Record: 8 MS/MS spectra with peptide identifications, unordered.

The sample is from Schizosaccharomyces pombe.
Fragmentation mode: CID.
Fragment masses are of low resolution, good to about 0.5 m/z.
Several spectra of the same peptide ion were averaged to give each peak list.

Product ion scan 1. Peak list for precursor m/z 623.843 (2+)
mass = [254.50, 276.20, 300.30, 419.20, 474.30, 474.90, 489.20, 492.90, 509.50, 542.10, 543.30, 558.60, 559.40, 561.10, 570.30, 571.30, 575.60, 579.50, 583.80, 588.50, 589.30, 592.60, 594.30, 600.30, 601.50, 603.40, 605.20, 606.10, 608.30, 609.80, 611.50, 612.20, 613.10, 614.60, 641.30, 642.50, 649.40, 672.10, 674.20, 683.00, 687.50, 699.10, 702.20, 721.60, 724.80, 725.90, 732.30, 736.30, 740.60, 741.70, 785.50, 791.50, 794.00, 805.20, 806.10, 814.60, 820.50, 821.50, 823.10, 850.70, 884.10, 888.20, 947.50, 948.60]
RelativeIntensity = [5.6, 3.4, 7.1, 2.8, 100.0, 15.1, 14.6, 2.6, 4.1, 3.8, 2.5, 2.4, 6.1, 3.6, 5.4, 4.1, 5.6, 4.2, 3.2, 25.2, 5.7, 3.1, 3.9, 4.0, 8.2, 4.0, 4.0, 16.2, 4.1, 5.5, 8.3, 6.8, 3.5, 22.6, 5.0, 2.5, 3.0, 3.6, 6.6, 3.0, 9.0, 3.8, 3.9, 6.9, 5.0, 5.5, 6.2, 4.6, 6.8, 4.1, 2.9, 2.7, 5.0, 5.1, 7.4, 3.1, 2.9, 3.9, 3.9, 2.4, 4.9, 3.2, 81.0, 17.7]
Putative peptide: EGIPYVVNVTR
Confidence: very strong
Calculated mass: 1245.6717 Da
Fragment ions:
276.20 → y2 +TR
489.20 → y4 +NV
588.50 → y5 +V
687.50 → y6 +V
947.50 → y8 +PY
474.30 → y8 2+
300.30 → b3 +EGI
614.60 → precursor-H2O 2+
948.60 → y8 M+1

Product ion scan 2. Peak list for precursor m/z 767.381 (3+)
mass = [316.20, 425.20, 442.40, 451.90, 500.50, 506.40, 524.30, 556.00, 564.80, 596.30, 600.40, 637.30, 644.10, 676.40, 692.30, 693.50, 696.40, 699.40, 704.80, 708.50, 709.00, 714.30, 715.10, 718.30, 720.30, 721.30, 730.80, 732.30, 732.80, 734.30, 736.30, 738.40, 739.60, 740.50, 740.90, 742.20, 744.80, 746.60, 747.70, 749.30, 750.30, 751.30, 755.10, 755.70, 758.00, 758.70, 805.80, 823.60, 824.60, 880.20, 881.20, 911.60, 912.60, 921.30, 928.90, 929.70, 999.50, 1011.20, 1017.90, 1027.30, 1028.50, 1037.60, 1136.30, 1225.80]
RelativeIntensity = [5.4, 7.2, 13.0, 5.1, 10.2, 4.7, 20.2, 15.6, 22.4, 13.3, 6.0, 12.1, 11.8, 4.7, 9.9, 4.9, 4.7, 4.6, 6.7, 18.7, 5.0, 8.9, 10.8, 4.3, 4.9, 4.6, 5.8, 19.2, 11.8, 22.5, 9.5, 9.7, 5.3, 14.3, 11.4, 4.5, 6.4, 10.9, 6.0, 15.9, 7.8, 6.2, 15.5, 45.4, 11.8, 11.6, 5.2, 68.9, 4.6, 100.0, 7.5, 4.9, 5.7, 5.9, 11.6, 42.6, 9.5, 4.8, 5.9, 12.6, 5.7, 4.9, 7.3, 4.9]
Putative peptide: EPSEVLTEESAEPHFSLITGK
Confidence: very strong
Calculated mass: 2299.1220 Da
Fragment ions:
451.90 → y8 2+
999.50 → y9 +P
500.50 → y9 2+
564.80 → y10 2+ +E
644.10 → y12 2+ +SA
708.50 → y13 2+ +E
823.60 → y15 2+ +TE
880.20 → y16 2+ +L
929.70 → y17 2+ +V
1037.60 → y19 2+ +SE
692.30 → y19 3+
556.00 → y10-H2O 2+
425.20 → b4-H2O
524.30 → b5-H2O
637.30 → b6-H2O
738.40 → b7-H2O
739.60 → b7-H2O M+1

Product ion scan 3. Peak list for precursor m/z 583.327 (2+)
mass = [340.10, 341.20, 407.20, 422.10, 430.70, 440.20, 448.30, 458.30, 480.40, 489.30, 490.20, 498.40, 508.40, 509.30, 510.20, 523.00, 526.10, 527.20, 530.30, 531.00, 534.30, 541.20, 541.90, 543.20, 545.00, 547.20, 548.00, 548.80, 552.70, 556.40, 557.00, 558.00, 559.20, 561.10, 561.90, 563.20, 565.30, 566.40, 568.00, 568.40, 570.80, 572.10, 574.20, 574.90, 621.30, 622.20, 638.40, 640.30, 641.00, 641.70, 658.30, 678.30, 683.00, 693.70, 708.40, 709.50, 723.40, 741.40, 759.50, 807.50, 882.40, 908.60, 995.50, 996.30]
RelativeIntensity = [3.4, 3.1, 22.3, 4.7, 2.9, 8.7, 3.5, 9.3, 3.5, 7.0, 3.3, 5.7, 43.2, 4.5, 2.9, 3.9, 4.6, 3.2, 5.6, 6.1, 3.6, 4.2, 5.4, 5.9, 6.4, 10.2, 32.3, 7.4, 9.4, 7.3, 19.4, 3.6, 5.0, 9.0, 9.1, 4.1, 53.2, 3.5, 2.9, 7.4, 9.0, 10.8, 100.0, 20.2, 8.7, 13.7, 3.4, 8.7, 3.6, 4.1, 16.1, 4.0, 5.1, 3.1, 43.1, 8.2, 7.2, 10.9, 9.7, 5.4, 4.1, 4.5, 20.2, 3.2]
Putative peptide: AVSTVSLTPYK
Confidence: very strong
Calculated mass: 1164.6390 Da
Fragment ions:
407.20 → y3 +PYK
508.40 → y4 +T
621.30 → y5 +L
708.40 → y6 +S
807.50 → y7 +V
995.50 → y9 +ST
548.00 → y10 2+ +V
458.30 → b5
658.30 → b7 +SL
759.50 → b8 +T
440.20 → b5-H2O
640.30 → b7-H2O
741.40 → b8-H2O
574.20 → precursor-H2O 2+
509.30 → y4 M+1
709.50 → y6 M+1

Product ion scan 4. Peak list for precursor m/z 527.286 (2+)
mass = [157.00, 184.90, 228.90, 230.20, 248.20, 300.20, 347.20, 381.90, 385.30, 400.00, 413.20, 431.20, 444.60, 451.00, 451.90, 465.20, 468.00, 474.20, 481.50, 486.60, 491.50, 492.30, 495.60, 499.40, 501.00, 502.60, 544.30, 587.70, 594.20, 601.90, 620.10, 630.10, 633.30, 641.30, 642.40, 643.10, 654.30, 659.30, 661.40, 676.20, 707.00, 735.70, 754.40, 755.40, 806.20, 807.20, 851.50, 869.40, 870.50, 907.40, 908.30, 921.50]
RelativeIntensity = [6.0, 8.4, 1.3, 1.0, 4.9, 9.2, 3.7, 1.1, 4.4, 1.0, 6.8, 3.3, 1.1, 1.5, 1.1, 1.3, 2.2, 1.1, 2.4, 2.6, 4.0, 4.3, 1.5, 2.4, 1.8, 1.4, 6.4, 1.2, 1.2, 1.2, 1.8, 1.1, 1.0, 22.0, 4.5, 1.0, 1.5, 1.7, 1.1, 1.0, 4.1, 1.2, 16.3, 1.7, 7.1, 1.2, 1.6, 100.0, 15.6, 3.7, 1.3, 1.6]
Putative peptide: AIDLMYVTK
Confidence: very strong
Calculated mass: 1052.5576 Da
Fragment ions:
248.20 → y2 +TK
347.20 → y3 +V
641.30 → y5 +MY
754.40 → y6 +L
869.40 → y7 +D
184.90 → b2 +AI
300.20 → b3 +D
413.20 → b4 +L
544.30 → b5 +M
907.40 → b8 +YVT
492.30 → y4-H2O
157.00 → a2
385.30 → a4
642.40 → y5 M+1
755.40 → y6 M+1
870.50 → y7 M+1
908.30 → b8 M+1

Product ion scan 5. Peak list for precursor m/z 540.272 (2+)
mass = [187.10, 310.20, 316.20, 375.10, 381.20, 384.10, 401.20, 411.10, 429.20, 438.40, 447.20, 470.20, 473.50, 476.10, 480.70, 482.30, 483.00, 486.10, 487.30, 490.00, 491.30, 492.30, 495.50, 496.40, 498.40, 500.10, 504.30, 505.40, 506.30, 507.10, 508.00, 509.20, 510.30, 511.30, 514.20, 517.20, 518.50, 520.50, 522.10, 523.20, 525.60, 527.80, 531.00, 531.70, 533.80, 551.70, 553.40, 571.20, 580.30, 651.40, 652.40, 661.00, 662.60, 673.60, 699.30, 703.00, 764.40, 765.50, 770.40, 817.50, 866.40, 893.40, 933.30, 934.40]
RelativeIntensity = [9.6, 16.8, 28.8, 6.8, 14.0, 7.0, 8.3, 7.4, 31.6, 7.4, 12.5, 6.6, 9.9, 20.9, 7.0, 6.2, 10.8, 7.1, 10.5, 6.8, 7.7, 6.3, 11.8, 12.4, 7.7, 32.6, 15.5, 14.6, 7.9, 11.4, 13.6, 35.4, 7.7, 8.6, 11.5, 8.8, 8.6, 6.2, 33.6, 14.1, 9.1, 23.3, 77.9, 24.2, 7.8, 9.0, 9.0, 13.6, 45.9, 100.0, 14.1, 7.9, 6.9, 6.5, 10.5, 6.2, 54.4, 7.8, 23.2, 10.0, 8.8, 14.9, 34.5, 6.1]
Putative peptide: DAEIAAQAYK
Confidence: very strong
Calculated mass: 1078.5295 Da
Fragment ions:
310.20 → y2 +YK
381.20 → y3 +A
509.20 → y4 +Q
580.30 → y5 +A
651.40 → y6 +A
764.40 → y7 +I
893.40 → y8 +E
447.20 → y8 2+
483.00 → y9 2+ +A
187.10 → b2 +DA
316.20 → b3 +E
429.20 → b4 +I
500.10 → b5 +A
571.20 → b6 +A
699.30 → b7 +Q
770.40 → b8 +A
933.30 → b9 +Y
491.30 → y4-H2O
411.10 → b4-H2O
482.30 → b5-H2O
401.20 → a4
531.00 → precursor-H2O 2+
510.30 → y4 M+1
652.40 → y6 M+1
765.50 → y7 M+1
934.40 → b9 M+1

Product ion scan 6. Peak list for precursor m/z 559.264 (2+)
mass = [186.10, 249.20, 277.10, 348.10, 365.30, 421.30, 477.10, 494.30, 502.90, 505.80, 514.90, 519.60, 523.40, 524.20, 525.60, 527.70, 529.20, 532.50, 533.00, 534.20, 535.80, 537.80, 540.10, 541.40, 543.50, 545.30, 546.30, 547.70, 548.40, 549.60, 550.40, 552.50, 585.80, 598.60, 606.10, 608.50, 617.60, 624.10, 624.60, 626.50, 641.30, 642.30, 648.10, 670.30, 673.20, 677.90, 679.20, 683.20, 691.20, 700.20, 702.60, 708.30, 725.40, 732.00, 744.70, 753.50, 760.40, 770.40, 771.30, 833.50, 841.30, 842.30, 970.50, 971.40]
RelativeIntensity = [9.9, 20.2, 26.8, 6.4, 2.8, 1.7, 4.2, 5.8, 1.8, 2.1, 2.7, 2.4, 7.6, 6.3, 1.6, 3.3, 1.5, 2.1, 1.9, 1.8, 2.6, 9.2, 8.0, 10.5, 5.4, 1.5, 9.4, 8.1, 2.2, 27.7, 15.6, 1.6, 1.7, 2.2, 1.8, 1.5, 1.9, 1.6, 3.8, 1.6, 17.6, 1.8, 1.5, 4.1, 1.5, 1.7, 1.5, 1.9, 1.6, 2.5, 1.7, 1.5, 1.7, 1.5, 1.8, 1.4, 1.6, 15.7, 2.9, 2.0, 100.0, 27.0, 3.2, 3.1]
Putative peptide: FEAEFEFAK
Confidence: very strong
Calculated mass: 1116.5128 Da
Fragment ions:
365.30 → y3 +FAK
494.30 → y4 +E
641.30 → y5 +F
770.40 → y6 +E
841.30 → y7 +A
970.50 → y8 +E
277.10 → b2 +FE
348.10 → b3 +A
477.10 → b4 +E
971.40 → b8
249.20 → a2
642.30 → y5 M+1
771.30 → y6 M+1
842.30 → y7 M+1

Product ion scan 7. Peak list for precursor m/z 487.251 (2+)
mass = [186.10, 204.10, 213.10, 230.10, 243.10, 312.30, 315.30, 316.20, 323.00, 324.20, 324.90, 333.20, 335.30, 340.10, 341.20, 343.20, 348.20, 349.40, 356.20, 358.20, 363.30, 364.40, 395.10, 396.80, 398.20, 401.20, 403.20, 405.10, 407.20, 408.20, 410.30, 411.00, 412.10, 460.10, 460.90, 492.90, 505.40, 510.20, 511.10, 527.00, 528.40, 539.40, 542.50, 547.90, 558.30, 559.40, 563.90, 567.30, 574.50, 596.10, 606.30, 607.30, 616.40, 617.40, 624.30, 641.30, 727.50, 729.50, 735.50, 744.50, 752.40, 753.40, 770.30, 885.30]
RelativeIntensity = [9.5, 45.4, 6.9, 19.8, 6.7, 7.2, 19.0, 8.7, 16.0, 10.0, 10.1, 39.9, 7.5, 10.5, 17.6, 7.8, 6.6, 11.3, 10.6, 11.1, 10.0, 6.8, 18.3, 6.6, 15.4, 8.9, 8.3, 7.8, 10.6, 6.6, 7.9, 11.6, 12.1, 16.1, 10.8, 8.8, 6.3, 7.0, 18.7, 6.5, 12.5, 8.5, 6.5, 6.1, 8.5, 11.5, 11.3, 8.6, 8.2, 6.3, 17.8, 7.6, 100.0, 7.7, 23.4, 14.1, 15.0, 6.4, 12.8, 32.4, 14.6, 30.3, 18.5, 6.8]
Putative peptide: DNQGLLEGK
Confidence: very strong
Calculated mass: 972.4876 Da
Fragment ions:
204.10 → y2 +GK
333.20 → y3 +E
559.40 → y5 +LL
616.40 → y6 +G
744.50 → y7 +Q
230.10 → b2 +DN
358.20 → b3 +Q
528.40 → b5 +GL
641.30 → b6 +L
770.30 → b7 +E
186.10 → y2-H2O
213.10 → b2-NH3
340.10 → b3-H2O
341.20 → b3-NH3
398.20 → b4-NH3
510.20 → b5-H2O
624.30 → b6-NH3
752.40 → b7-H2O
753.40 → b7-NH3
617.40 → y6 M+1

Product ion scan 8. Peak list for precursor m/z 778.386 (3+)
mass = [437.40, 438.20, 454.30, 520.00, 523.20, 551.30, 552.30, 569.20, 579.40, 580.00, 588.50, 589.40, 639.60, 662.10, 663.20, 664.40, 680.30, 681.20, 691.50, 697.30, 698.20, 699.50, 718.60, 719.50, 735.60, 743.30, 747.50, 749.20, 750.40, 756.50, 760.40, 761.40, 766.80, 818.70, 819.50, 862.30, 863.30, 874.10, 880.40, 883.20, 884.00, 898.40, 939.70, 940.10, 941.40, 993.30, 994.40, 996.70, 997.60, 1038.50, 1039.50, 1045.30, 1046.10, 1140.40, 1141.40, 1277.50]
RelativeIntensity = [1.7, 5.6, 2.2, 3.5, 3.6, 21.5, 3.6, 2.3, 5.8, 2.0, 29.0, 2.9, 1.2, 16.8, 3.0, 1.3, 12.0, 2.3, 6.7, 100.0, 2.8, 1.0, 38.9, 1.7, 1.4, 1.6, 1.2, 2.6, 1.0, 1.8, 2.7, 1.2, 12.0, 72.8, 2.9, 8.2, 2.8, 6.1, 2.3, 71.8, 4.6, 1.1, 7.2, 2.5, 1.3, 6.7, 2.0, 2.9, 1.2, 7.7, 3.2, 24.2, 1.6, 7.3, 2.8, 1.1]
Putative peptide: EDPNLESILFHPFFTNGVEK
Confidence: very strong
Calculated mass: 2332.1376 Da
Fragment ions:
1038.50 → y9
520.00 → y9 2+
588.50 → y10 2+ +H
662.10 → y11 2+ +F
718.60 → y12 2+ +L
818.70 → y14 2+ +SI
883.20 → y15 2+ +E
939.70 → y16 2+ +L
996.70 → y17 2+ +N
1045.30 → y18 2+ +P
569.20 → b5
766.80 → y13-NH3 2+
438.20 → b4-H2O
551.30 → b5-H2O
680.30 → b6-H2O
880.40 → b8-H2O
697.30 → b12 2+ or y18 3+
1039.50 → y9 M+1